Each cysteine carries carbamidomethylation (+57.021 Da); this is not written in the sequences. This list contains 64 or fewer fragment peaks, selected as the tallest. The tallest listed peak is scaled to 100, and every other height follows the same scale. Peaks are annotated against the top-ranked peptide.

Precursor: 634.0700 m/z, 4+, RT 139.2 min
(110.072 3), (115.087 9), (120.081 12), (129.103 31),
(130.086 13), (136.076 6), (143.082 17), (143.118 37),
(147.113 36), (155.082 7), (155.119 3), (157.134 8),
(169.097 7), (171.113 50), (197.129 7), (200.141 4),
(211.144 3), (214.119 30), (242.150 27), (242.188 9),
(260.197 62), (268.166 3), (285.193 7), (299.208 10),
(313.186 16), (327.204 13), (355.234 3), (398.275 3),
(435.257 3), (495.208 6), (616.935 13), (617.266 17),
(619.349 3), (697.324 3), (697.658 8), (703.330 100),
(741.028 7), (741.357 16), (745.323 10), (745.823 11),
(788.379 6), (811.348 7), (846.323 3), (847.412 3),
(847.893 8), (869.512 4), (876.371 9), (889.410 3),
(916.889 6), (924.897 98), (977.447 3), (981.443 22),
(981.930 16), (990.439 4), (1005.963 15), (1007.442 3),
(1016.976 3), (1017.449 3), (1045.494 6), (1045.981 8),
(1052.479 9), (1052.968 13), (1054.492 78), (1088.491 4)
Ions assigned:
703.330  y18(3+)
1054.492  y18(2+)
260.197  y2
171.113  b2
143.118  a2
147.113  y1
129.103  y1-H2O
214.119  int AAA
242.150  b3
143.082  int AA
313.186  b4
741.357  y19(3+) iso1
1005.963  y17(2+)
130.086  y1-NH3
327.204  int AAAL
115.087  int AA-CO
242.188  y2-H2O
1045.981  y18-NH3(2+)
155.082  int PG
285.193  a4
741.028  y19(3+)
788.379  y21(3+)
1045.494  y18-H2O(2+)
211.144  int LP
268.166  int LPG
977.447  y16(2+)
619.349  y5
847.412  y14(2+)
Possible identities:
#1 VAAALPGMESTQDRSREDMIDIK | 90%
Formula: C104H177N31O38S2
Bond coverage: 10 of 22
Protein's organism: Homo sapiens
Stretches of unproven order: V1-A2, M8-E9, S10-D18, M19-D21

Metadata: The sample under study is from Homo sapiens. The sample: material: cells; extract: HLA class I bound peptides (immunoprecipitation); fraction: SCX fraction 2. Fragmentation was done with HCD.